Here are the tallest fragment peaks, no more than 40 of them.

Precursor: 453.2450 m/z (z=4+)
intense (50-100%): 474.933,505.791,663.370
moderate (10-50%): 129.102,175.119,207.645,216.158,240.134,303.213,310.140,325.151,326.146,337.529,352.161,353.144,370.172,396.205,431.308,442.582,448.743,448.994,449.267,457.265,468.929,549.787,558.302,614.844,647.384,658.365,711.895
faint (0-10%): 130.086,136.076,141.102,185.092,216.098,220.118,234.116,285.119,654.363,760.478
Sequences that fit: {"QGTTPPIW[Dioxidation]HLTDKKR": "90%"}
Precursor error: -1.3 ppm; Cleavages seen: 9 of 14; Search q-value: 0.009; Protein match: Double-stranded RNA-specific adenosine deaminase (ADAR, P55265); Protein positions: 346-360; Protein's organism: Homo sapiens
Fragment matches: 175.119: y(1) +R; 303.213: y(2) +K; 431.308: y(3) +K; 216.158: y(3)²⁺; 647.384: y(5) +TD; 449.267: y(7)²⁺ +HL; 558.302: y(8)²⁺ +W[Dioxidation]; 614.844: y(9)²⁺ +I; 663.370: y(10)²⁺ +P; 442.582: y(10)³⁺; 711.895: y(11)²⁺ +P; 474.933: y(11)³⁺; 207.645: y(3)-NH3²⁺; 549.787: y(8)-NH3²⁺; 654.363: y(10)-H2O²⁺; 370.172: b(4)-H2O; 448.743: precursor-H2O⁴⁺; 448.994: precursor-NH3⁴⁺

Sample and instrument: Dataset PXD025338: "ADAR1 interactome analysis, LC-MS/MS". Origin (species): Homo sapiens. Experimental condition: strain: HEK-293T; material: cells. The protease here was trypsin. How were the spectra acquired? On Q Exactive, using HCD.